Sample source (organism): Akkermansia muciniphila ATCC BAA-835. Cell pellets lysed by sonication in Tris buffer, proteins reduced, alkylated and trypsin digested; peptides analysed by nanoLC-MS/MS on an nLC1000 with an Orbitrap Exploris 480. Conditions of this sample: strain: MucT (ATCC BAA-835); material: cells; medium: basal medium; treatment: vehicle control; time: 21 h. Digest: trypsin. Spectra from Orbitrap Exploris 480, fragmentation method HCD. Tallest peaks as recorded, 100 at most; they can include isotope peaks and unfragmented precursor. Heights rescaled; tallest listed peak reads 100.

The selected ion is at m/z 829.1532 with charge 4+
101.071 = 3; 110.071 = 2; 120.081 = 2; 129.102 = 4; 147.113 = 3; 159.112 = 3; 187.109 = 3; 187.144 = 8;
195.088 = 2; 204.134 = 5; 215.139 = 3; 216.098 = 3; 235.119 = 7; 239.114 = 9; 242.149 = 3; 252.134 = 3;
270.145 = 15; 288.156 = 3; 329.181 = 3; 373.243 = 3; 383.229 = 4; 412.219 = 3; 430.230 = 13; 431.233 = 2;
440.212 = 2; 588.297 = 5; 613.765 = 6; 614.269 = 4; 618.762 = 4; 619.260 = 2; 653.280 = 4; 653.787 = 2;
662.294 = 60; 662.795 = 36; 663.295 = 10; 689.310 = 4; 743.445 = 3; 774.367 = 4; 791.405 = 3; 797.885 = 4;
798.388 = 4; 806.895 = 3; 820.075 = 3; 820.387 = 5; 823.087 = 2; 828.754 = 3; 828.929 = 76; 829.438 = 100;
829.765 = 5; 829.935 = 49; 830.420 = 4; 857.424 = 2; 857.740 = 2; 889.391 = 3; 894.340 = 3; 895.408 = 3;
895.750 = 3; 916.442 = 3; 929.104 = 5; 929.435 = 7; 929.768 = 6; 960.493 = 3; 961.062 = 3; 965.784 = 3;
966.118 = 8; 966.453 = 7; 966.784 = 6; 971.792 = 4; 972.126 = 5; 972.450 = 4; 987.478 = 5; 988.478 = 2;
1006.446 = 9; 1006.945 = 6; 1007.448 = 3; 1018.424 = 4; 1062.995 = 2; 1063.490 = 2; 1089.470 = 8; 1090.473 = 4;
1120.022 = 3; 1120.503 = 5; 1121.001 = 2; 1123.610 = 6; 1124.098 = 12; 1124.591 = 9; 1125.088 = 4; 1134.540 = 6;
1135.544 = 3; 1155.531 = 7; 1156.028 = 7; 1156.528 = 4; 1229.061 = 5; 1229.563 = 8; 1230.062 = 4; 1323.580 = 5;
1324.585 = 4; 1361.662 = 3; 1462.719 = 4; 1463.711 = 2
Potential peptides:
1. VSTIQTNLFANISQEKTDPHAEDADSAPEGK | 0.99
Mods: none | Molecular formula: C140H221N39O54 | Calculated mass: 3312.5746 Da | Error: +2.7 ppm | Species: Akkermansia muciniphila | Measured neutral mass: 3312.584 Da
Annotation:
101.07 → immonium Q
110.07 → immonium H
120.08 → immonium F
129.10 → y1-H2O
147.11 → y1
159.11 → a2
187.11 → b2
187.14 → internal TI-CO
204.13 → y2
215.14 → internal TI
216.10 → internal TN
235.12 → internal PH
242.15 → internal IQ
270.15 → b3-H2O
288.16 → b3
329.18 → internal TNL
383.23 → b4-H2O
412.22 → y4-H2O
430.23 → y4
431.23 → y4 13C
588.30 → y6
613.77 → y12(2+)
614.27 → y12(2+) 13C
653.28 → y13-H2O(2+)
653.79 → y13-H2O(2+) 13C
662.29 → y13(2+)
662.80 → y13(2+) 13C
663.30 → y13(2+) 13C2
774.37 → y8
889.39 → y9
895.41 → y25(3+)
895.75 → y25(3+) 13C
929.10 → y26(3+)
929.44 → y26(3+) 13C
929.77 → y26(3+) 13C2
971.79 → y27(3+)
972.13 → y27(3+) 13C
1006.45 → y19(2+)
1006.95 → y19(2+) 13C
1007.45 → y19(2+) 13C2
1018.42 → y10
1063.00 → y20(2+)
1063.49 → y20(2+) 13C
1089.47 → y11
1090.47 → y11 13C
1120.02 → y21(2+)
1155.53 → y22(2+)
1156.03 → y22(2+) 13C
1156.53 → y22(2+) 13C2
1229.06 → y23(2+)
1229.56 → y23(2+) 13C
1230.06 → y23(2+) 13C2
1323.58 → y13
1324.59 → y13 13C